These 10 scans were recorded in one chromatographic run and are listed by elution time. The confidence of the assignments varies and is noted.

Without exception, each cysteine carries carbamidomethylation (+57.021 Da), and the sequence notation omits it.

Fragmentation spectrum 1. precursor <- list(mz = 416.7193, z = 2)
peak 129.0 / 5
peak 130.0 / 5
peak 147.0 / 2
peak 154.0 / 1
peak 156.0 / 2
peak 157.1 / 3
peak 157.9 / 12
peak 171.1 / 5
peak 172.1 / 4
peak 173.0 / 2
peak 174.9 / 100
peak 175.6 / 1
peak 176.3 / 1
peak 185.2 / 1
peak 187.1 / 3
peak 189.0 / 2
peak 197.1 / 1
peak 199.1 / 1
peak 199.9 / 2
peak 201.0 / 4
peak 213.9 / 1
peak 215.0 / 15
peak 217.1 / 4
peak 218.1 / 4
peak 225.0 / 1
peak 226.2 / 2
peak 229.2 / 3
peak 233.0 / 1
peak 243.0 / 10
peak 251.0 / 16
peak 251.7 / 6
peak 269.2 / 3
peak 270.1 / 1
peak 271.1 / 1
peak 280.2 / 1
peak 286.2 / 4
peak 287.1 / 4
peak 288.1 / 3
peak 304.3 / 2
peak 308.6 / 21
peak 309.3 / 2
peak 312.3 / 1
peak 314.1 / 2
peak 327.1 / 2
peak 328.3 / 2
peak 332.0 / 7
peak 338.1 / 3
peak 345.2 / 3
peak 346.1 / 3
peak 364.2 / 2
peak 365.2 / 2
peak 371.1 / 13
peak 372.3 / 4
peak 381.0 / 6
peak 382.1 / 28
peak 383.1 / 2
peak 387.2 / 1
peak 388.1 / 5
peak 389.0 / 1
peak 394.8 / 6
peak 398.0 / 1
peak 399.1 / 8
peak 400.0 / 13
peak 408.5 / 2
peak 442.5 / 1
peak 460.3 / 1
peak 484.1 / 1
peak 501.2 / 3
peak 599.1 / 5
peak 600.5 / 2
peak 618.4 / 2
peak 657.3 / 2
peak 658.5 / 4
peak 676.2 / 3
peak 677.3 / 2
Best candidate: unidentified

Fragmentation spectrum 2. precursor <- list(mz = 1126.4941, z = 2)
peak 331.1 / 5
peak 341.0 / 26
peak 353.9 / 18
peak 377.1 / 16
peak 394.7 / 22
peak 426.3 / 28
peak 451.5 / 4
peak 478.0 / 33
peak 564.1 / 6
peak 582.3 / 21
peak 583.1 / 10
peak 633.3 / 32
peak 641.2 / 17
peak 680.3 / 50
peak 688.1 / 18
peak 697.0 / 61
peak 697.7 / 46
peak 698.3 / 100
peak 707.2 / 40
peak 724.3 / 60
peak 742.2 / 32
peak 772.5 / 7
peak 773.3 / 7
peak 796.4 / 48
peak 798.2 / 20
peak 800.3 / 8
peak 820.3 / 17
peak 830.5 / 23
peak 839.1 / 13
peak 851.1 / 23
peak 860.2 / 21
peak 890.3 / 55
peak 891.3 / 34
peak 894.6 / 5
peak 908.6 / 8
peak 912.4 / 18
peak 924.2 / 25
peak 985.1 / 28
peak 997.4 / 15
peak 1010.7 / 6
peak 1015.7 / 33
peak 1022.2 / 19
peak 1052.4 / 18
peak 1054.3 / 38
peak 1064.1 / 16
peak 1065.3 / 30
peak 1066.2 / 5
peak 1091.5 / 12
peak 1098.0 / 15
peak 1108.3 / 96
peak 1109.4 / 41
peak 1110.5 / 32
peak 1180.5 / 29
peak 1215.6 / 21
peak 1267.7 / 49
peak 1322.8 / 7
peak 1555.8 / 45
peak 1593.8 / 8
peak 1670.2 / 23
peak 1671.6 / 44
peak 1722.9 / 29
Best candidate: unidentified

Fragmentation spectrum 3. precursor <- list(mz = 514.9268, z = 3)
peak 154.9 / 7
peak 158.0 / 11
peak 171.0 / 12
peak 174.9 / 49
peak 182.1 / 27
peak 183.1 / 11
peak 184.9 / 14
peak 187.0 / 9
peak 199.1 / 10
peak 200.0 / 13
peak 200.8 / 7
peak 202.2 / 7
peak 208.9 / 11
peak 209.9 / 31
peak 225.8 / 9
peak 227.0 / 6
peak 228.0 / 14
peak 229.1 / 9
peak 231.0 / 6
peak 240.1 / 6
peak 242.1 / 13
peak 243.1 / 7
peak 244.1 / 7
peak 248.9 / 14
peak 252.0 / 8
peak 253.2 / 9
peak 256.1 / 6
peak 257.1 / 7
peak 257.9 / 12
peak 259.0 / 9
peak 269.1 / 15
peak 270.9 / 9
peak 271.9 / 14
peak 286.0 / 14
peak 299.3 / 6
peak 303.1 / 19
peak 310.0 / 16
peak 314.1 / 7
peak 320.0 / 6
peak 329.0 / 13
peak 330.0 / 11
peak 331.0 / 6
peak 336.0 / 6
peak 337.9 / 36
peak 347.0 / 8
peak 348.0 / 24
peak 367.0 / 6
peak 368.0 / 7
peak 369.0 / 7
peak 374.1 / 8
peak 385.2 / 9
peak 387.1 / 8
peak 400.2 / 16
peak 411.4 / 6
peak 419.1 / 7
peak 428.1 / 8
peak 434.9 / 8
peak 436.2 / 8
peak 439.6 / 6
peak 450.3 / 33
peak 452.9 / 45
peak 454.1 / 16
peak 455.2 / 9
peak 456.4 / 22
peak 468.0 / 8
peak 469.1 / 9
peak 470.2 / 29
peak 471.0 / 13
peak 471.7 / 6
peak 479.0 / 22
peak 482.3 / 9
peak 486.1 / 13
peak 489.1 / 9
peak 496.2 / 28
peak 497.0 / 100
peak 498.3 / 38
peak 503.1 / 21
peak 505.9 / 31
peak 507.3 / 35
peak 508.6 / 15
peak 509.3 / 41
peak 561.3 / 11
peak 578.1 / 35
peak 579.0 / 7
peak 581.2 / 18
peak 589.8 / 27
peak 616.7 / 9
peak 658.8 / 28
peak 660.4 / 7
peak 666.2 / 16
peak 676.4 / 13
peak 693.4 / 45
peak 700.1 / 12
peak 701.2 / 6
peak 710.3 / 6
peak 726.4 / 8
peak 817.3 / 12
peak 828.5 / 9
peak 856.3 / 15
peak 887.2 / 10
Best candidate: none found

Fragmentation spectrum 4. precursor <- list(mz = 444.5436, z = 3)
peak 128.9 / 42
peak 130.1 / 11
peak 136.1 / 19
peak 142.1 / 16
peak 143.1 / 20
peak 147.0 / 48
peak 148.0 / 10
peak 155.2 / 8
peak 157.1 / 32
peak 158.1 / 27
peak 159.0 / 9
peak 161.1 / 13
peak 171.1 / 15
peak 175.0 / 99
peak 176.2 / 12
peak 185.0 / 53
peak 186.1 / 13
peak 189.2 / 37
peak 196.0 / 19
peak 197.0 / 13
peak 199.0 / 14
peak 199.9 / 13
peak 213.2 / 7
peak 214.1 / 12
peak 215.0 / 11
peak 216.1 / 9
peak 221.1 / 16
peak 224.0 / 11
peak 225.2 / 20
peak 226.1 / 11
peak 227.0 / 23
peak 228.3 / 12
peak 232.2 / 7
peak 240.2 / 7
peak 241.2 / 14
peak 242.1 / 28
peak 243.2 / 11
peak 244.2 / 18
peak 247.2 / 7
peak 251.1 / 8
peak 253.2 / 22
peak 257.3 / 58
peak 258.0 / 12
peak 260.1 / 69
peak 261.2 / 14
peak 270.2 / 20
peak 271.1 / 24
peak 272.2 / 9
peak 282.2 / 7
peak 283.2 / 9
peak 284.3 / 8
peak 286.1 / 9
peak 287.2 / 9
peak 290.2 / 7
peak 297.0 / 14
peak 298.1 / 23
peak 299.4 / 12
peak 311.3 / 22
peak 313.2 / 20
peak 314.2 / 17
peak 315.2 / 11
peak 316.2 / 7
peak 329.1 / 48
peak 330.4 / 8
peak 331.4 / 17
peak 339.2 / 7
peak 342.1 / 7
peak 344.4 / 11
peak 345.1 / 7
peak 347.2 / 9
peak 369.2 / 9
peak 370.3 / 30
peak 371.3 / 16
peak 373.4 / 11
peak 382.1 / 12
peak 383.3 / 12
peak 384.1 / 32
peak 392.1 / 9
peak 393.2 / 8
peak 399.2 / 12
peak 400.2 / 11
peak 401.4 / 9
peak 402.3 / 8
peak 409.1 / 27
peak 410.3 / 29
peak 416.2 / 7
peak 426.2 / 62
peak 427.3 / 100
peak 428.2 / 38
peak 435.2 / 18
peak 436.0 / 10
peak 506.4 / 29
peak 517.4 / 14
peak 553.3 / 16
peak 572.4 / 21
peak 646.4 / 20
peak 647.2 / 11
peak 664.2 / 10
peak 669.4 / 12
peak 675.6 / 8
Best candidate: no confident match

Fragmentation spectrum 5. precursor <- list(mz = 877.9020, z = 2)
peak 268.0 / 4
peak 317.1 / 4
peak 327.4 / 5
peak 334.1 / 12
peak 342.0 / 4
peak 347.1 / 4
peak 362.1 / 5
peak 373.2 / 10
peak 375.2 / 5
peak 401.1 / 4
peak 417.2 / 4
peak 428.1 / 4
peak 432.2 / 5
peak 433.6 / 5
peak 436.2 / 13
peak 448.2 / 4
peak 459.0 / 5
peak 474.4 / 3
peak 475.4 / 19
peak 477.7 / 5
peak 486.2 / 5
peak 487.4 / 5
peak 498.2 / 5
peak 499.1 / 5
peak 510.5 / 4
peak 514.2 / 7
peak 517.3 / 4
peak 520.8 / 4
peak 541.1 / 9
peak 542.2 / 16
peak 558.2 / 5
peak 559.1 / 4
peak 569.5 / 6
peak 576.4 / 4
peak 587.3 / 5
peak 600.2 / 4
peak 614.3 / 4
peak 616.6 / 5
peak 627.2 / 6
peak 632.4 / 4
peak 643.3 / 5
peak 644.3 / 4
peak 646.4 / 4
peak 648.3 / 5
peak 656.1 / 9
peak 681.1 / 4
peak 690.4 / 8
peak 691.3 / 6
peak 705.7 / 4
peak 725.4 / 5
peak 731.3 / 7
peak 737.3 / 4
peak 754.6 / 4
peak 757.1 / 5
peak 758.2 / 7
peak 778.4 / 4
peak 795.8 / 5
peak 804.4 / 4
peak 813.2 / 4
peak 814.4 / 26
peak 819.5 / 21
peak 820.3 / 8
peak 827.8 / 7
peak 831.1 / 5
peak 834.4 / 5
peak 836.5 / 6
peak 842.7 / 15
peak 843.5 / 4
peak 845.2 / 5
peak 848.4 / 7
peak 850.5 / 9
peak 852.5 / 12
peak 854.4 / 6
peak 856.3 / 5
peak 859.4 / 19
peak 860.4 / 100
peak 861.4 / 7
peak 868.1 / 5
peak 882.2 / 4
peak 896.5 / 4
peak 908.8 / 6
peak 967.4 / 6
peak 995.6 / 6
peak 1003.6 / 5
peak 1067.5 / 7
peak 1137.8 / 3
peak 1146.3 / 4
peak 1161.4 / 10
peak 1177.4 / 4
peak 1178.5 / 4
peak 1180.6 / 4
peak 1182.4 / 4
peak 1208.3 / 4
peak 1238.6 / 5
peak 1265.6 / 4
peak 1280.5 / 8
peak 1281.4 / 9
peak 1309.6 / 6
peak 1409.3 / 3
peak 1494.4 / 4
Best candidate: no peptide assigned

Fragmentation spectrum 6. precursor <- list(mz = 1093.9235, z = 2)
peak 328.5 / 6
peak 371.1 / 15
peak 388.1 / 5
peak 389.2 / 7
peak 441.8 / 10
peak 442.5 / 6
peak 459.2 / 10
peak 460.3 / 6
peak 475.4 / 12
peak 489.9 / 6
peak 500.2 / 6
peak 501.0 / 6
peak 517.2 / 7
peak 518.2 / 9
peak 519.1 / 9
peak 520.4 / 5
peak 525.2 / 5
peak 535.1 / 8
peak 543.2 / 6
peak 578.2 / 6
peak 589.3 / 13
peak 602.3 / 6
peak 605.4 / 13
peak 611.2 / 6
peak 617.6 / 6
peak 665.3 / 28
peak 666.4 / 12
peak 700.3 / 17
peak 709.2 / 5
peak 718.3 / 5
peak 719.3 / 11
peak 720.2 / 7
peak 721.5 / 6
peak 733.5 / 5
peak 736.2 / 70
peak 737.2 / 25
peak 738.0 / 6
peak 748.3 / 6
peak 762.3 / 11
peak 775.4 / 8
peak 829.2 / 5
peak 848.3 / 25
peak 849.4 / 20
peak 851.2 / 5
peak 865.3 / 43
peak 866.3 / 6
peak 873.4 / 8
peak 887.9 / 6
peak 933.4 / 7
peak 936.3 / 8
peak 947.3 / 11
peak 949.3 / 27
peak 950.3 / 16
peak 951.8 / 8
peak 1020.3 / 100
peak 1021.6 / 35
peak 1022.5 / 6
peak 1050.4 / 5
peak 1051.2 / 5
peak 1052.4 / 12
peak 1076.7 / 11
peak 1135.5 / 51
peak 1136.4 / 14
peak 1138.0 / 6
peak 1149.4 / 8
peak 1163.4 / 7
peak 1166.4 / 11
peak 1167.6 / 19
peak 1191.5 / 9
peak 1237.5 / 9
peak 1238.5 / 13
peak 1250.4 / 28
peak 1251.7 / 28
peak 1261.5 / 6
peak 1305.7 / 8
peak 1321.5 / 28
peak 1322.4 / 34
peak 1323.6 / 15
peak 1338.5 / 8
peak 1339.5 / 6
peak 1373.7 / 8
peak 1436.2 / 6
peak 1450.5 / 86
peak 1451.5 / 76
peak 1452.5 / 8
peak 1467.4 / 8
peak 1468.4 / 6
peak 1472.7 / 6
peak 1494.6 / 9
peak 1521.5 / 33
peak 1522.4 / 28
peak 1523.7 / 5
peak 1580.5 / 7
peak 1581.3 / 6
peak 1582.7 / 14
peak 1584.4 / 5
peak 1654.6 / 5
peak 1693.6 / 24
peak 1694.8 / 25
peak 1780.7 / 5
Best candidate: unidentified

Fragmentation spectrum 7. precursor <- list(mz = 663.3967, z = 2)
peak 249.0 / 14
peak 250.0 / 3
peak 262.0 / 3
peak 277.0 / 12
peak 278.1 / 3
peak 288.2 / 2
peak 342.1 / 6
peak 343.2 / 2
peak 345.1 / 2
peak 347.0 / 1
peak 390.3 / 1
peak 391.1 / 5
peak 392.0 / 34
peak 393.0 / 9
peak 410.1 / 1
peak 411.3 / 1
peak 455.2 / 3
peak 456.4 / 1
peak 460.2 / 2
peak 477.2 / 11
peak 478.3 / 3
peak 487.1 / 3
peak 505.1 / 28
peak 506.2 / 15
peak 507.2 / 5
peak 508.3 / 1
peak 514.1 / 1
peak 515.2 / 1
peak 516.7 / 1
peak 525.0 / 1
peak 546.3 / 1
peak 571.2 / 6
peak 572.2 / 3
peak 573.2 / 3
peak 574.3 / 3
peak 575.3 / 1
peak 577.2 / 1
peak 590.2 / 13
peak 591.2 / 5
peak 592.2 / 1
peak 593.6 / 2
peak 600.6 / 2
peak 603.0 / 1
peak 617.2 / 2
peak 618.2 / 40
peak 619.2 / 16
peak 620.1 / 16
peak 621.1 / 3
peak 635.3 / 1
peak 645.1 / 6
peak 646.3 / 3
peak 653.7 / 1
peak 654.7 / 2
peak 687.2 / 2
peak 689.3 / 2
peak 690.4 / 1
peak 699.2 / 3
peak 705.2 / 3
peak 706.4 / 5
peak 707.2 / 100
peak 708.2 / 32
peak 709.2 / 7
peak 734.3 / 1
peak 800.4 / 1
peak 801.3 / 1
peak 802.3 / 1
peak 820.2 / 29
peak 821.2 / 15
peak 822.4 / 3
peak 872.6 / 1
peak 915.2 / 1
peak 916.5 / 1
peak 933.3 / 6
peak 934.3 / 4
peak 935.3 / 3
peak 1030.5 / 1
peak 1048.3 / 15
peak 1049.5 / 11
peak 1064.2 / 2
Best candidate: unidentified

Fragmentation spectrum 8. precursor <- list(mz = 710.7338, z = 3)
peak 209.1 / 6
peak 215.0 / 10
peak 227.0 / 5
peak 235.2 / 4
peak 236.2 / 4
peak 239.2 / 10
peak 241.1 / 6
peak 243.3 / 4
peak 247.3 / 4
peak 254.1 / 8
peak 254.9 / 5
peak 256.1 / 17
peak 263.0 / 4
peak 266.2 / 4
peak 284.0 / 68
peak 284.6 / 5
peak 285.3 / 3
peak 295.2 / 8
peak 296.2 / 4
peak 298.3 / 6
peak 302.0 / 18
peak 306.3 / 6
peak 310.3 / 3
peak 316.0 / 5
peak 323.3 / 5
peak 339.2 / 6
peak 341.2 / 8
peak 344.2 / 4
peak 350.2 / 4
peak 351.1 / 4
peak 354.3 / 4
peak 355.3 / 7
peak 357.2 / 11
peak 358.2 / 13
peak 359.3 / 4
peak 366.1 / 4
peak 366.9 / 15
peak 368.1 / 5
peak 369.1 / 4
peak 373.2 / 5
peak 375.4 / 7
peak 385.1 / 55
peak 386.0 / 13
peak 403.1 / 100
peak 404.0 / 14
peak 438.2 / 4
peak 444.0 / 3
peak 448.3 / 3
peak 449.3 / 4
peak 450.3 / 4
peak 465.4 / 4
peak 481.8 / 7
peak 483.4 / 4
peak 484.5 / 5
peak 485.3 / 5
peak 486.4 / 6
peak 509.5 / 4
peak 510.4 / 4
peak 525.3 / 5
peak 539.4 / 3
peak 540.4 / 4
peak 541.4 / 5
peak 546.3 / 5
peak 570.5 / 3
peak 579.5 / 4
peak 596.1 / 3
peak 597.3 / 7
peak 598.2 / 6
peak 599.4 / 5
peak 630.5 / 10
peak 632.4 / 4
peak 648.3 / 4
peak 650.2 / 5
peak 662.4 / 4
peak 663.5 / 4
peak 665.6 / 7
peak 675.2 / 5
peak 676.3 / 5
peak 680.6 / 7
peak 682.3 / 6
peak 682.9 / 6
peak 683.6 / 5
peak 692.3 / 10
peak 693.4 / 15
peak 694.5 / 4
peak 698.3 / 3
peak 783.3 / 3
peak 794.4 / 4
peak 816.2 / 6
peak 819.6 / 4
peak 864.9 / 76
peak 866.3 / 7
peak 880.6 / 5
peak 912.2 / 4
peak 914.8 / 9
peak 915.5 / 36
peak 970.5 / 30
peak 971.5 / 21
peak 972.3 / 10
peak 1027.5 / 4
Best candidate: no peptide assigned

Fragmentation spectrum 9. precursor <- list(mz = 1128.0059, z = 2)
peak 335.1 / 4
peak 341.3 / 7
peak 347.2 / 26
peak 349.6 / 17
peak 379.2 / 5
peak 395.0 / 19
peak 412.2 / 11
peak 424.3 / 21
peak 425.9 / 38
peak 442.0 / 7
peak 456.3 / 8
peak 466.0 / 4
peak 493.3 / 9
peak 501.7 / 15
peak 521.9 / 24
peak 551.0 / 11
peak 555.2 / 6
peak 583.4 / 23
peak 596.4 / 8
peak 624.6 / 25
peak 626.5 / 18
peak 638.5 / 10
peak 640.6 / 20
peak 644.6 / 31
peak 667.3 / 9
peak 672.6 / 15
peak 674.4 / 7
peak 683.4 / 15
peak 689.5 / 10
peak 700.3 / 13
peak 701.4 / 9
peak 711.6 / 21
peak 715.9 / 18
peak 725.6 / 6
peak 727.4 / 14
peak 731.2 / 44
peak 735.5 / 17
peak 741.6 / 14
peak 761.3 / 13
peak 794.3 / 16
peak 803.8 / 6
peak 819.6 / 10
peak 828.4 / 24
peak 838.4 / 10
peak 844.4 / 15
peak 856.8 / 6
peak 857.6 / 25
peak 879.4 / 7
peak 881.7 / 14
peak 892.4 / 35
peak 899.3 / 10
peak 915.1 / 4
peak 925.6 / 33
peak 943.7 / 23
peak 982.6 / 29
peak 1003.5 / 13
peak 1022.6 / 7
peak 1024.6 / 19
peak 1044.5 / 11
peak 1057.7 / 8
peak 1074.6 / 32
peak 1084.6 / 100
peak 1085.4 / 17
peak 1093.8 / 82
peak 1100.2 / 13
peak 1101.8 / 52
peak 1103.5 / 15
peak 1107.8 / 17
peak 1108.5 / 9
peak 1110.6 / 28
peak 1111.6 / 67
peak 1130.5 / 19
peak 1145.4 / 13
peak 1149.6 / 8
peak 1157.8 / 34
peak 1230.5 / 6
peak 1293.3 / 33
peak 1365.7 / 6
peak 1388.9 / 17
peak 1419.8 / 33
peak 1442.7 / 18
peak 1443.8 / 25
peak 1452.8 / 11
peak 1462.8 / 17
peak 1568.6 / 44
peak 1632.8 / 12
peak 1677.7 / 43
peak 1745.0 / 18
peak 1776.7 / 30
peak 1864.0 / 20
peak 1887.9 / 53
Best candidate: none found

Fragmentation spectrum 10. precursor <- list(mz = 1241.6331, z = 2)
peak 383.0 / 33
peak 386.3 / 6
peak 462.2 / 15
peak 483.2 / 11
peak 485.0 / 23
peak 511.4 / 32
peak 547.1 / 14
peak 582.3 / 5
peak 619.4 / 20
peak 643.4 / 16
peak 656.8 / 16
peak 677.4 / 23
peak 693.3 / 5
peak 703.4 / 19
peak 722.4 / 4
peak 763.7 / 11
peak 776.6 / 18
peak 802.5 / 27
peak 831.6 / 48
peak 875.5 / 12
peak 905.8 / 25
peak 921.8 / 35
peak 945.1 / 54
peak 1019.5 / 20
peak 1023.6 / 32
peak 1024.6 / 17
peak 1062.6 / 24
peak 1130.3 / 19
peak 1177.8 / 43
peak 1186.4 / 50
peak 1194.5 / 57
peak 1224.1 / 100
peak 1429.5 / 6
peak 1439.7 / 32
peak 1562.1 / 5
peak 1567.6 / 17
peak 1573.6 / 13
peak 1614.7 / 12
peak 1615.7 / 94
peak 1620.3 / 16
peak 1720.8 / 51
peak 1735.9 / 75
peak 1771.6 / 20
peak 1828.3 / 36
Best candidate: no peptide assigned

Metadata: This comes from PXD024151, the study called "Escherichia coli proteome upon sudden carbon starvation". Biological source: Escherichia coli. Recorded for this sample: material: cells. The protease here was trypsin. The peptide ions were fragmented by CID; the mass spectrometer was LTQ Orbitrap Elite. Fragment masses are of low resolution, good to about 0.5 m/z.